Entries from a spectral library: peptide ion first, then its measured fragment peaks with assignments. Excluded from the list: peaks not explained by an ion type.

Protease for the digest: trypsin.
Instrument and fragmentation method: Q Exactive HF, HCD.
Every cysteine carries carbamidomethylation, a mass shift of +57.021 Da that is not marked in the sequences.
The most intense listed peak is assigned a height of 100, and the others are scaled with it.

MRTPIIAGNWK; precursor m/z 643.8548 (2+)
129.10 ... 31 [y1-18]
130.09 ... 32 [y1-17]
147.11 ... 58 [y1]
159.09 ... 92 [W immonium]
199.18 ... 11 [II-28 internal]
227.17 ... 7 [II internal]
271.12 ... 23 [b2-17]
316.17 ... 8 [y2-17]
333.19 ... 45 [y2]
392.23 ... 7 [b7^2+]
430.21 ... 7 [y3-17]
504.26 ... 34 [y4]
562.29 ... 5 [b10-17^2+]
575.29 ... 33 [y5]
599.33 ... 23 [b5]
634.85 ... 6 [prec-18^2+]
635.34 ... 25 [prec-17^2+]
684.43 ... 19 [a6]
688.38 ... 17 [y6]
712.42 ... 41 [b6]
755.46 ... 8 [a7]
783.46 ... 36 [b7]
840.48 ... 18 [b8]
898.53 ... 8 [y8]
926.53 ... 5 [a9]
954.51 ... 100 [b9]
999.57 ... 8 [y9]
1112.60 ... 20 [a10]
1140.61 ... 19 [b10]
Probability correct: 99%

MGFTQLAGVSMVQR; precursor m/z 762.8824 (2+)
101.07 ... 6 [Q immonium]
120.08 ... 100 [F immonium]
175.12 ... 7 [y1]
228.13 ... 13 [AGV internal]
303.18 ... 7 [y2]
336.14 ... 8 [b3]
343.20 ... 7 [TQL internal]
419.18 ... 8 [b4-18]
533.29 ... 7 [y4]
620.32 ... 28 [y5]
776.41 ... 63 [y7]
847.44 ... 78 [y8]
960.53 ... 34 [y9]
1088.58 ... 14 [y10]
1189.62 ... 10 [y11]
Probability correct: 90%

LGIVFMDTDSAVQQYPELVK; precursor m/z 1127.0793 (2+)
284.20 ... 61 [b3]
355.27 ... 33 [a4]
383.27 ... 13 [b4]
394.14 ... 10 [FMD internal]
417.25 ... 11 [GIVF internal]
530.33 ... 8 [b5]
585.36 ... 100 [y5]
748.42 ... 30 [y6]
876.47 ... 10 [y7]
1004.54 ... 13 [y8]
1103.61 ... 18 [y9]
1261.69 ... 14 [y11]
1376.69 ... 18 [y12]
1477.76 ... 33 [y13]
1592.76 ... 14 [y14]
1870.88 ... 28 [y16]
Probability correct: 99%